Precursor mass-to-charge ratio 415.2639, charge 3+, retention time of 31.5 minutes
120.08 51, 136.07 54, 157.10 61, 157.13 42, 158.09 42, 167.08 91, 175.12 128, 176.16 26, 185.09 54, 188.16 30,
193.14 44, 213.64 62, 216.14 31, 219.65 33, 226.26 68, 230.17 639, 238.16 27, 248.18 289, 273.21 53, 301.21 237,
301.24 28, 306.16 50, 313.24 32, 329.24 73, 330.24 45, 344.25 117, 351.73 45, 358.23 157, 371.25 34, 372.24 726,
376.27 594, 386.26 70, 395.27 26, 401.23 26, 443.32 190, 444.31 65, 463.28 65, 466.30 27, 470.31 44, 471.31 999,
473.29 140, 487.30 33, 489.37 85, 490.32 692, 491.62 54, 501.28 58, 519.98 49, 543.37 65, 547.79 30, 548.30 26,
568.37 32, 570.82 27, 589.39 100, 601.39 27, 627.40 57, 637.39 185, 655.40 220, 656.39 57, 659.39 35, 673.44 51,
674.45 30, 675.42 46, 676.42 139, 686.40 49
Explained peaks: 157.10 -> int(PS-CO), 167.08 -> int(PS-H2O), 185.09 -> int(PS), 230.17 -> whole tag, 273.21 -> a1, 301.21 -> b1, 344.25 -> a2, 372.24 -> b2, 376.27 -> y1, 443.32 -> a3, 471.31 -> b3, 473.29 -> y2-NH3, 490.32 -> y2, 568.37 -> b4, 589.39 -> y3, 627.40 -> a5, 637.39 -> b5-H2O, 655.40 -> b5, 659.39 -> y4-NH3, 676.42 -> y4
ID: [TMT6plex]-AAVPSVNK[TMT6plex] (very high, 99%)
Modifications: a TMT 6/10/11-plex tag on the N-terminus and a TMT 6/10/11-plex tag on K8 | Molecular formula: C50[13C]8H100N12[15N]2O15 | Mass error: -0.2 ppm | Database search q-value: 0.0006 | Species: Homo sapiens | Residues the ladder does not order: none

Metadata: The sample analysed here came from Homo sapiens. Sample conditions: strain: SaOS-2; material: osteosarcoma cells; tmt mix: MST4 overexpression and empty vector control, three replicates each. The proteins had been digested by trypsin. For these measurements the instrument was Orbitrap Fusion and fragmentation was done by HCD.